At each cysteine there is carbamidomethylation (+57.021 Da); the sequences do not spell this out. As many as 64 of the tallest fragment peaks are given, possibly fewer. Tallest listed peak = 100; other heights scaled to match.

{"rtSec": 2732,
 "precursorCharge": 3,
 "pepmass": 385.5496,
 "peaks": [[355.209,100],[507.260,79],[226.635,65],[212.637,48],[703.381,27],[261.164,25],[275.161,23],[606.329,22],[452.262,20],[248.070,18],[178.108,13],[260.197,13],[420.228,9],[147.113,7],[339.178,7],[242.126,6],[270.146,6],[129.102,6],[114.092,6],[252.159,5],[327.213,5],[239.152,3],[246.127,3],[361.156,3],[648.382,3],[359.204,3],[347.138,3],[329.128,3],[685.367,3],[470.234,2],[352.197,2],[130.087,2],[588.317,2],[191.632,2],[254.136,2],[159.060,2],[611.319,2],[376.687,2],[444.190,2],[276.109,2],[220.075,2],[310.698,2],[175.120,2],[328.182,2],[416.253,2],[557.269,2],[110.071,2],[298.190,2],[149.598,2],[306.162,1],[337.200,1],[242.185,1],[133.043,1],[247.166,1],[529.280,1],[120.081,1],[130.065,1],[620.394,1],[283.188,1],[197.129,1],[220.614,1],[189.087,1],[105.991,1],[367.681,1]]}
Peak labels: y1 147.113, y2 260.197, y3 420.228, y4 507.260, y4 2+ 254.136, y5 606.329, y6 703.381, y6 2+ 352.197, b2 298.190, b2 2+ 149.598, b3 355.209, b3 2+ 178.108, b4 452.262, b4 2+ 226.635, b5 2+ 275.161, b6 648.382, y1-H2O 129.102, y1-NH3 130.087, y2-H2O 242.185, y5-H2O 588.317, y6-H2O 685.367, b3-H2O 337.200, b7-H2O 2+ 359.204, a1 114.092, a3 327.213, internal PV 197.129, internal SC-CO 220.075, internal SC 248.070, internal VSC-H2O 329.128, internal VSC 347.138, internal SCI 361.156, internal PVSC 444.190, C(cam) immonium 133.043
Putative IDs: {"(+42.01)-VRGPPVSCIK": "very strong, 99%"}
Molecular formula: C50H87N15O14S; Mass error: -0.7 ppm; Source protein: Lactotransferrin (LTF, P02788); Position in protein: 48-57; Observed mass: 1153.627 Da

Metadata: Sample origin: Homo sapiens. Proteins were subjected to digestion with trypsin. Fragmentation technique: HCD.